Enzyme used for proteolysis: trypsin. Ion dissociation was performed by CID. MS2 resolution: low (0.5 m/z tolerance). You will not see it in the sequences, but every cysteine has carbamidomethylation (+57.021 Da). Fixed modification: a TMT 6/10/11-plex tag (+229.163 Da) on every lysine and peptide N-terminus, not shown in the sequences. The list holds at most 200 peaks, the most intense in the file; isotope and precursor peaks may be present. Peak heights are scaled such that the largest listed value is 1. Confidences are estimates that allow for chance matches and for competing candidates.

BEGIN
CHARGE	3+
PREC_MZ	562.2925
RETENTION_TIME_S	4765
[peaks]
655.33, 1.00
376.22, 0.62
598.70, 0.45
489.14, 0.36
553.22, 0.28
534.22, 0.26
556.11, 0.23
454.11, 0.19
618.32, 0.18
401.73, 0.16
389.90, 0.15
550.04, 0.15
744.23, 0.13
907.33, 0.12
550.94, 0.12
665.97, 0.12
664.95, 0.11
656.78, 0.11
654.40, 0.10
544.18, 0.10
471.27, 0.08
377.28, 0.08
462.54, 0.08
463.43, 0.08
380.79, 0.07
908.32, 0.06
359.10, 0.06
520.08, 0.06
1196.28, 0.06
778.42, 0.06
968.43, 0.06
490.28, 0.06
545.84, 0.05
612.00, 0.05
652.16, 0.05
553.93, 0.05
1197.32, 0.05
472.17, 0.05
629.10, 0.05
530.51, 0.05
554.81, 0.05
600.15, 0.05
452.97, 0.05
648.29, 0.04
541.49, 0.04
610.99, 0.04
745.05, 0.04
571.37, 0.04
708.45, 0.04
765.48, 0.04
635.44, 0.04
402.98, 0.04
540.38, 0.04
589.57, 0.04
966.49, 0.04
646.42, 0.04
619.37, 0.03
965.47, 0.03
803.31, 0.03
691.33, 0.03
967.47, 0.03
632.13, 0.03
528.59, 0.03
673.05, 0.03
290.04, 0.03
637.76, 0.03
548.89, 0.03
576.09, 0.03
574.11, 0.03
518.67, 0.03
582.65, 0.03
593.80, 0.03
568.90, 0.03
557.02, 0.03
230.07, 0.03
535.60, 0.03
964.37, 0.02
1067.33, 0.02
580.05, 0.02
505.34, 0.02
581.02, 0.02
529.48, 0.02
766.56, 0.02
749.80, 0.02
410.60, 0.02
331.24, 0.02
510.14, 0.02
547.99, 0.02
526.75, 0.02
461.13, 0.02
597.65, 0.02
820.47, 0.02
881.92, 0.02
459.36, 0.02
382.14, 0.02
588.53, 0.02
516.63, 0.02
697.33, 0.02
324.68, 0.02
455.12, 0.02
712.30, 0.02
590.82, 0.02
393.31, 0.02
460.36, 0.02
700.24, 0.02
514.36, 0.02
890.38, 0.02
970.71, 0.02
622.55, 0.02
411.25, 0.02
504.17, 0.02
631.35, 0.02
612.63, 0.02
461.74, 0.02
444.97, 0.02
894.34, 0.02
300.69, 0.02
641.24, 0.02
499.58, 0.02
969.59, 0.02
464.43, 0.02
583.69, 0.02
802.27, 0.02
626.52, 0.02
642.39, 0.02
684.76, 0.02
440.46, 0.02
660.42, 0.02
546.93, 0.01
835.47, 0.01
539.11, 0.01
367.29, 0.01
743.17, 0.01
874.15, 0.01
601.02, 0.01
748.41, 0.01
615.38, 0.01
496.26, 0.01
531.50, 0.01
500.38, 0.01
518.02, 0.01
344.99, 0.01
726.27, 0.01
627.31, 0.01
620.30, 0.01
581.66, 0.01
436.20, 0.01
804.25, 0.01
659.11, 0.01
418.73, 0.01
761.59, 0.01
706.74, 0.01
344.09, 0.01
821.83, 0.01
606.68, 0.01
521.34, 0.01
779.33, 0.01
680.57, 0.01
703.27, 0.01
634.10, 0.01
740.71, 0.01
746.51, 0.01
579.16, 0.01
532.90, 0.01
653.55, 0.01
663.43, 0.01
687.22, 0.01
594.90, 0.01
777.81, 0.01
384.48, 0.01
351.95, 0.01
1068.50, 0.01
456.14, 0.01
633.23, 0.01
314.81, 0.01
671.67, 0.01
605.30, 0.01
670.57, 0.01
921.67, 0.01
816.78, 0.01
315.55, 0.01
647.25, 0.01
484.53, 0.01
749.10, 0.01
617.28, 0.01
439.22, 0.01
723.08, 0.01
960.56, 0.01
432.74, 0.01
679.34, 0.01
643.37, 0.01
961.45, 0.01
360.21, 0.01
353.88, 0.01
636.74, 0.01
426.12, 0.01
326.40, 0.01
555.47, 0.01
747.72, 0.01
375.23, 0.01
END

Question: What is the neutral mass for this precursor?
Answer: That works out to 1683.856 Da: (m/z − 1.00728) × 3.

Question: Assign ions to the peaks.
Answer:
mz,ion
376.22,y1 +K
489.14,y2 +L
618.32,y3 +E
778.42,y4 +C
389.90,y4++
744.23,b5
907.33,b6 +Y
454.11,b6++
1067.33,b7 +C
534.22,b7++
598.70,b8++ +E
655.33,b9++ +L
471.27,y5++ or y2-H2O
556.11,precursor-H2O+++
377.28,y1 M+1
490.28,y2 M+1
619.37,y3 M+1
745.05,b5 M+1
779.33,y4 M+1
908.32,b6 M+1
1068.50,b7 M+1

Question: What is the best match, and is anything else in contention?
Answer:
1. NGDIDYCELK | near certain

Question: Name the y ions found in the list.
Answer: y1, y2, y3 and y4.